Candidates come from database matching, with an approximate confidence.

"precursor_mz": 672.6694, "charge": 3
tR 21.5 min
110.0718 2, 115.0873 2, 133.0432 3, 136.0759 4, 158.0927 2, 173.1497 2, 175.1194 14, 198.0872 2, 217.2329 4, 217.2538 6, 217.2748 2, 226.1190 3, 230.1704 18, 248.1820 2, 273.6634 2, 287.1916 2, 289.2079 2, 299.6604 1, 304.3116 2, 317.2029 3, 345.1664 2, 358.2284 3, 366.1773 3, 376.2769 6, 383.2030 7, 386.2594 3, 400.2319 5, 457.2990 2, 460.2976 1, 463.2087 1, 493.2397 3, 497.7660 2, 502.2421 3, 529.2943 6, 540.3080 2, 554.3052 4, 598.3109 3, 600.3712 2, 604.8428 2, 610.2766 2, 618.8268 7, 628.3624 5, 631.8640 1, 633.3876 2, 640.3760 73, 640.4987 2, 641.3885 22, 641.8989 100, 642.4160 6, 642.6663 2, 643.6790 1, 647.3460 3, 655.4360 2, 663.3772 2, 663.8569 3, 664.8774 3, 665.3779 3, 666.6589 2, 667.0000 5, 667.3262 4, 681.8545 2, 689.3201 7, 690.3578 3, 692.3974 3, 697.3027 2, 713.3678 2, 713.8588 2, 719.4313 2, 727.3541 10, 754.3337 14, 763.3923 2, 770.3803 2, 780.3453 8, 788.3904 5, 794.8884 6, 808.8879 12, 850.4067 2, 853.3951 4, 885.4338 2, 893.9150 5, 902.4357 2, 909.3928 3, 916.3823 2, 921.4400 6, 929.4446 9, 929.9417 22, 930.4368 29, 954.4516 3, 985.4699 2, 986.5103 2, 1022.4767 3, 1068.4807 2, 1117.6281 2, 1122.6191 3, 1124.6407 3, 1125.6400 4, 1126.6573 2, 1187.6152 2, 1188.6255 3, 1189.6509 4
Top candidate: (tmt)-SC(cam)C(cam)K(tmt)LEGC(cam)YPQR (prob. 0.99)
Mods: a TMT 6/10/11-plex tag on the N-terminus, carbamidomethylation on C2, carbamidomethylation on C3, a TMT 6/10/11-plex tag on K4 and carbamidomethylation on C8
Mass error: +3.5 ppm
Matched intensity: 22%
Bonds covered: 10 of 11
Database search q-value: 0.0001
Protein's organism: Rattus norvegicus
Observed mass: 2014.986 Da
Order not shown by the fragments: P10-Q11
Fragment assignments:
| m/z | ion |
|---|---|
| 230.1704 | whole tag |
| 175.1194 | y1 |
| 808.8879 | b9^2 |
| 727.3541 | b8^2 |
| 780.3453 | y6 |
| 618.8268 | b6^2 |
| 383.2030 | y3-NH3 |
| 921.4400 | b11^2 |
| 667.0000 | precursor-NH3^3 |
| 400.2319 | y3 |
| 136.0759 | Imm-Y |
| 554.3052 | b5^2 |
| 133.0432 | Imm-C(cam) |
| 690.3578 | y9^2 |
| 1022.4767 | y8 |
| 317.2029 | b1 |
| 909.3928 | y7 |
| 647.3460 | b7^2 |
| 497.7660 | b4^2 |
| 850.4067 | y11^2 |
| 770.3803 | y10^2 |
| 666.6589 | precursor-H2O^3 |
| 158.0927 | y1-NH3 |
| 681.8545 | y9-NH3^2 |
| 289.2079 | a1 |

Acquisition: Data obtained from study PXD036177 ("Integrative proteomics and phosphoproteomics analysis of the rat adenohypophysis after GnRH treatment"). The material is from Rattus norvegicus. The sample: material: adenohypophysis; multiplexed conditions: negative control and GnRH (gonadorelin) treated. The protease here was trypsin. Measured on Q Exactive HF (HCD).